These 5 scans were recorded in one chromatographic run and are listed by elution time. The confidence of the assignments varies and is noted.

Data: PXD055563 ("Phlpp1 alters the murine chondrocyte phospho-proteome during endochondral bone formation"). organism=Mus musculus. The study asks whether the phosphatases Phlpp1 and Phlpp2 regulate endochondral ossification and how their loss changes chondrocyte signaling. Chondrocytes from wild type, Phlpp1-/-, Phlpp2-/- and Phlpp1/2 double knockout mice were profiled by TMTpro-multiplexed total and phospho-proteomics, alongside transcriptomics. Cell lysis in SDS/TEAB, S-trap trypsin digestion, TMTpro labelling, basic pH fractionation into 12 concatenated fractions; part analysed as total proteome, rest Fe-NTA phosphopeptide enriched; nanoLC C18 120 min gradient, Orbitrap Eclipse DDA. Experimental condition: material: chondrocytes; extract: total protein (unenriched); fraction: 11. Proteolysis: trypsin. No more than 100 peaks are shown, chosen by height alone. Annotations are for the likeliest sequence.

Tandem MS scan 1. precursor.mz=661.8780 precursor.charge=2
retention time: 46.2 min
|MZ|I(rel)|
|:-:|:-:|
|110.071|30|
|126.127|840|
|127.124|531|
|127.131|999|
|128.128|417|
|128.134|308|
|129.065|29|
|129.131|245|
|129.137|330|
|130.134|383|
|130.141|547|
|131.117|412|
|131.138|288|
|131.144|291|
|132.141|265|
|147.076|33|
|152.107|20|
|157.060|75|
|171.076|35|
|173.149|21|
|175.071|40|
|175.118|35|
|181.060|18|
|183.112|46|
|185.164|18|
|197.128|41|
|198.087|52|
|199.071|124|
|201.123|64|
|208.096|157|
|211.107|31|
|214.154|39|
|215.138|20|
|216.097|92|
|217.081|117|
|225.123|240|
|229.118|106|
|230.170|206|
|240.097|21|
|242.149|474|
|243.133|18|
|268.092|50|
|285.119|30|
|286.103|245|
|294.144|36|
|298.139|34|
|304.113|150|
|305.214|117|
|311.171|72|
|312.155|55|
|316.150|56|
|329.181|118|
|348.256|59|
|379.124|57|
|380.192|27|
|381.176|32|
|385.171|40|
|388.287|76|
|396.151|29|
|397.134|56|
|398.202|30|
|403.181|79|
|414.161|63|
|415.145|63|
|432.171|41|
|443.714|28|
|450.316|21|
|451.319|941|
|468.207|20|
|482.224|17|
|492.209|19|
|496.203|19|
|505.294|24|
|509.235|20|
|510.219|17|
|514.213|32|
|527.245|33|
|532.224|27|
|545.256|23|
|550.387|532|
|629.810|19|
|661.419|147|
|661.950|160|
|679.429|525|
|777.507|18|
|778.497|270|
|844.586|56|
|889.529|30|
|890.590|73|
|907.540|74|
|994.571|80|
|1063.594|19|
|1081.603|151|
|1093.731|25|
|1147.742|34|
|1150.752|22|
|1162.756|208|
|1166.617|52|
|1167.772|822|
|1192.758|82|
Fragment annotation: 451.32 = y1, 550.39 = y2, 679.43 = y3, 778.50 = y4, 907.54 = y5, 994.57 = y6, 1081.60 = y7, 242.15 = b2, 329.18 = b3, 545.26 = b5, 661.42 = y3-18, 889.53 = y5-18, 1063.59 = y7-18, 225.12 = b2-17, 311.17 = b3-18, 312.16 = b3-17, 398.20 = b4-18, 527.25 = b5-18, 214.15 = a2, 147.08 = internal SS-28, 157.06 = internal SS-18, 175.07 = internal SS, 198.09 = internal QS-18, 199.07 = internal SE-18, 201.12 = internal EV-28, 211.11 = internal EV-18, 216.10 = internal QS, 217.08 = internal SE, 229.12 = internal EV, 286.10 = internal SSE-18, 298.14 = internal SEV-18, 304.11 = internal SSE, 316.15 = internal SEV, 403.18 = internal SSEV, 432.17 = internal QSSE, 305.21 = whole tag, 126.13 = reporter, 127.12 = reporter, 127.13 = reporter, 128.13 = reporter, 128.13 = reporter, 129.13 = reporter, 129.14 = reporter, 130.13 = reporter, 130.14 = reporter, 131.14 = reporter, 131.14 = reporter, 132.14 = reporter
Interpretation: LQSSEVEVK[TMTpro]
Estimated confidence: 99%

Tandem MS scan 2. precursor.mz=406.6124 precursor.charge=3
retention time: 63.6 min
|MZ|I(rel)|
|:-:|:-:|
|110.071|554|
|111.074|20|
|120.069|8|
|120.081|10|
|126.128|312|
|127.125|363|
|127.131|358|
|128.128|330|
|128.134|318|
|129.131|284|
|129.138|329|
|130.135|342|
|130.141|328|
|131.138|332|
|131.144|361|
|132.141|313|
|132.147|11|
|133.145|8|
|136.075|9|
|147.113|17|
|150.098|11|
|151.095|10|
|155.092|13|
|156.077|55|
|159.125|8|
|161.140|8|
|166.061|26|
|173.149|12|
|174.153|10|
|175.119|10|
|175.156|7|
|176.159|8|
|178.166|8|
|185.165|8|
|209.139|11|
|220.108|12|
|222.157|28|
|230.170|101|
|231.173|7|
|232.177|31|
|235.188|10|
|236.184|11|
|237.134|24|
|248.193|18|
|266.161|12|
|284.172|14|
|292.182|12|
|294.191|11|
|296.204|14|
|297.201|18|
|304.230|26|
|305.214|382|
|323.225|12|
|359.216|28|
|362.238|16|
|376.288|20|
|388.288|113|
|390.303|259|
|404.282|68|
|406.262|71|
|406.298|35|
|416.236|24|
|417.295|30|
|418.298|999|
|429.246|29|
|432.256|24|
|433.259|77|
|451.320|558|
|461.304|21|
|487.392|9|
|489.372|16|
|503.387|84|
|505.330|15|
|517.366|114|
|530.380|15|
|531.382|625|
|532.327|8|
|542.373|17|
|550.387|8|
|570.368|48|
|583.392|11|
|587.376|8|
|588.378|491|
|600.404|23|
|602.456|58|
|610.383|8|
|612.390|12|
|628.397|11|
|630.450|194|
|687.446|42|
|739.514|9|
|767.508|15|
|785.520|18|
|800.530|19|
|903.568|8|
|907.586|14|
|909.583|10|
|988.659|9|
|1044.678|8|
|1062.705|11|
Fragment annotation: none made
Interpretation: no reliable match

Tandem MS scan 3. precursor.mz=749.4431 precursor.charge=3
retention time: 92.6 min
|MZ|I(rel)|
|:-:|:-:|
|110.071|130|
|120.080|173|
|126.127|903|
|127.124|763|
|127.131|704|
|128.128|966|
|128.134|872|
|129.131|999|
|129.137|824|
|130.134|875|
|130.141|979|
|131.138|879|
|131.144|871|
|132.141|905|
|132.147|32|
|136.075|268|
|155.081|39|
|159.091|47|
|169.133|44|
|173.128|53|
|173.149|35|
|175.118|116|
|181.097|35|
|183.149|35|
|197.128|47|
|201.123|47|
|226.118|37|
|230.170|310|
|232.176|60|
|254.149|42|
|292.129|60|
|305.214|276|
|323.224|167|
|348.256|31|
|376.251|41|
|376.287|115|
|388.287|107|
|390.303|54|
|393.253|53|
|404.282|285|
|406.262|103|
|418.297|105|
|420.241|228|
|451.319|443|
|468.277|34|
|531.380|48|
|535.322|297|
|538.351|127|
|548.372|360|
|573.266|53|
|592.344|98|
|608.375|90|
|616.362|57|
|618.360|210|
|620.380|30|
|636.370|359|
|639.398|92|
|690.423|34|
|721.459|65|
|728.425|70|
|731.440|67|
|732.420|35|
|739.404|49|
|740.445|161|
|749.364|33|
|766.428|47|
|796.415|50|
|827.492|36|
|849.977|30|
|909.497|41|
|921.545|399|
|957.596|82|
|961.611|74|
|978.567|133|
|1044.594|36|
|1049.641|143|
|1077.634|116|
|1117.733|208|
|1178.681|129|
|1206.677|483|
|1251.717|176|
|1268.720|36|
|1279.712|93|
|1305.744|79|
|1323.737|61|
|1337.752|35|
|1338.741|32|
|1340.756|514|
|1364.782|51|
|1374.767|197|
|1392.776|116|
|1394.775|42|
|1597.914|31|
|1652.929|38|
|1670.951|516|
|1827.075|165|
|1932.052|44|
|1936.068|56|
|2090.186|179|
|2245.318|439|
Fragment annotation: 451.32 = y1, 538.35 = y2, 639.40 = y3, 740.45 = y4, 921.55 = b5, 978.57 = b6, 1077.63 = b7, 1206.68 = b8, 1305.74 = b9, 1392.78 = b10, 690.42 = b3-17, 1374.77 = b10-18, 1049.64 = a7, 1178.68 = a8, 1364.78 = a10, 120.08 = imm F, 305.21 = whole tag, 126.13 = reporter, 127.12 = reporter, 127.13 = reporter, 128.13 = reporter, 128.13 = reporter, 129.13 = reporter, 129.14 = reporter, 130.13 = reporter, 130.14 = reporter, 131.14 = reporter, 131.14 = reporter, 132.14 = reporter, 132.15 = reporter
Interpretation: [TMTpro]-RFVVDGVEVSITTSK[TMTpro] isolated at M+1
Estimated confidence: 99%

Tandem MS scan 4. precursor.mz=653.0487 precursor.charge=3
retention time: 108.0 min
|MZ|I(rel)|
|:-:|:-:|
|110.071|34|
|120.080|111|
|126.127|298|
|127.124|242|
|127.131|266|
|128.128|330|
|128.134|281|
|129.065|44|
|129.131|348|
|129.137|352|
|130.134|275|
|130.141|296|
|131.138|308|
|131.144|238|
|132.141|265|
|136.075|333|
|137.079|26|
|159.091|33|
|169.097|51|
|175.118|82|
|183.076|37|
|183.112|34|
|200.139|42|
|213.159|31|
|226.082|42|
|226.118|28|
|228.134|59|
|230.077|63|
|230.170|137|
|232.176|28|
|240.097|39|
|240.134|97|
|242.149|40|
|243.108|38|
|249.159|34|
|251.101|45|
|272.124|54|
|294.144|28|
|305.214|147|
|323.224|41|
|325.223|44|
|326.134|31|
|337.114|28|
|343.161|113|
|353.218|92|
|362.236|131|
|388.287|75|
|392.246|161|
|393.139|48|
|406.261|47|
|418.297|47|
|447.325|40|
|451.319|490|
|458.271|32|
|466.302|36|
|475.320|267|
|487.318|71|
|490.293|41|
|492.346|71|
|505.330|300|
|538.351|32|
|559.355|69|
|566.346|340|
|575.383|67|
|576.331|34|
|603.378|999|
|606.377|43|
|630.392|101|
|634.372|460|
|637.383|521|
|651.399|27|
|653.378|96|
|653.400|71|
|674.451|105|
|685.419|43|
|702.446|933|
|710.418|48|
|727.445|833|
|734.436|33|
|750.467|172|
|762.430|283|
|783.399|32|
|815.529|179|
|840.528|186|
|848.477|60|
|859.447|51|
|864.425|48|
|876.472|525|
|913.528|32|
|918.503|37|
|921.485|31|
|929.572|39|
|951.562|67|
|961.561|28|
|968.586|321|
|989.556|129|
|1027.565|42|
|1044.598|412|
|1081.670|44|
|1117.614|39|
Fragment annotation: 451.32 = y1, 566.35 = y2, 637.38 = y3, 750.47 = y4, 913.53 = y5, 362.24 = b1, 475.32 = b2, 603.38 = b3, 702.45 = b4, 815.53 = b5, 929.57 = b6, 1044.60 = b7, 685.42 = b4-17, 1027.57 = b7-17, 447.33 = a2, 575.38 = a3, 674.45 = a4, 200.14 = internal QV-28, 213.16 = internal VL, 228.13 = internal QV, 230.08 = internal ND, 242.15 = internal LQ, 343.16 = internal LND, 393.14 = internal NDY, 136.08 = imm Y, 305.21 = whole tag, 126.13 = reporter, 127.12 = reporter, 127.13 = reporter, 128.13 = reporter, 128.13 = reporter, 129.13 = reporter, 129.14 = reporter, 130.13 = reporter, 130.14 = reporter, 131.14 = reporter, 131.14 = reporter, 132.14 = reporter, 137.08 = imm Y+i
Interpretation: [TMTpro]-GLQVLNDYLADK[TMTpro]
Estimated confidence: 99%

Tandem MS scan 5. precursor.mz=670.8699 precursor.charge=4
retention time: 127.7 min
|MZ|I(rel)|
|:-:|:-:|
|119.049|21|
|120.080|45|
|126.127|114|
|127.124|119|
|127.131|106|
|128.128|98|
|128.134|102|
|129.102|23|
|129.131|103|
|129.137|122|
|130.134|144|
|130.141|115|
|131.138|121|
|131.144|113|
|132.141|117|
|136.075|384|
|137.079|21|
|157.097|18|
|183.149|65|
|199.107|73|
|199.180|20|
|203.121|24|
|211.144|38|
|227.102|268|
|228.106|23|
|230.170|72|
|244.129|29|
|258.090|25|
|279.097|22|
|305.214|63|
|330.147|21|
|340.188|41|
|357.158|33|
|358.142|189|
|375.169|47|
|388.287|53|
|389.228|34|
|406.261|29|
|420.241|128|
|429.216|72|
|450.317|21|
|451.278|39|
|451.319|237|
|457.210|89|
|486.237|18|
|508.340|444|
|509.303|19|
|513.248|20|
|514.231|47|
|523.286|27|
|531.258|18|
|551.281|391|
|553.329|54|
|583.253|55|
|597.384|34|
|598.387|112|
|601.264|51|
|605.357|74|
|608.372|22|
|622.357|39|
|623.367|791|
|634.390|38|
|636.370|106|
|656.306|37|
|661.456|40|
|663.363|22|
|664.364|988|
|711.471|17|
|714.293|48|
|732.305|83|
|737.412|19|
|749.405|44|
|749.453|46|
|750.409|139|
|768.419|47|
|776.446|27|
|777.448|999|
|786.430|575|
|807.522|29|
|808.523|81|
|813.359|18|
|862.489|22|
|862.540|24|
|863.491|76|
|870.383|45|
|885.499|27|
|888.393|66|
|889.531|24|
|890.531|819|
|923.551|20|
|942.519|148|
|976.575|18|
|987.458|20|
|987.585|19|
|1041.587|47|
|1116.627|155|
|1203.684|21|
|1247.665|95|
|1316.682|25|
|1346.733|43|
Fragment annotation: 451.32 = y1, 508.34 = y2, 623.37 = y3, 786.43 = y4, 885.50 = y5, 942.52 = y6, 1041.59 = y7, 420.24 = b1, 551.28 = b2, 664.36 = b3, 777.45 = b4, 890.53 = b5, 987.59 = b6, 1116.63 = b7, 1247.67 = b8, 1346.73 = b9, 605.36 = y3-18, 768.42 = y4-18, 523.29 = a2, 636.37 = a3, 749.45 = a4, 862.54 = a5, 129.10 = internal VG-28, 157.10 = internal VG, 183.15 = internal LP-28, 199.11 = internal PE-28, 211.14 = internal LP, 227.10 = internal PE, 244.13 = internal VGS, 279.10 = internal YN[Deamidated], 340.19 = internal LPE, 358.14 = internal PEM, 375.17 = internal MVGS, 457.21 = internal PEMV, 514.23 = internal PEMVG, 601.26 = internal PEMVGS, 136.08 = imm Y, 305.21 = whole tag, 126.13 = reporter, 127.12 = reporter, 127.13 = reporter, 128.13 = reporter, 128.13 = reporter, 129.13 = reporter, 129.14 = reporter, 130.13 = reporter, 130.14 = reporter, 131.14 = reporter, 131.14 = reporter, 132.14 = reporter, 137.08 = imm Y+i, 228.11 = internal PE+i
Interpretation: [TMTpro]-DMIILPEMVGSM[Oxidation]VGVYN[Deamidated]GK[TMTpro] isolated at M+2
Estimated confidence: 90%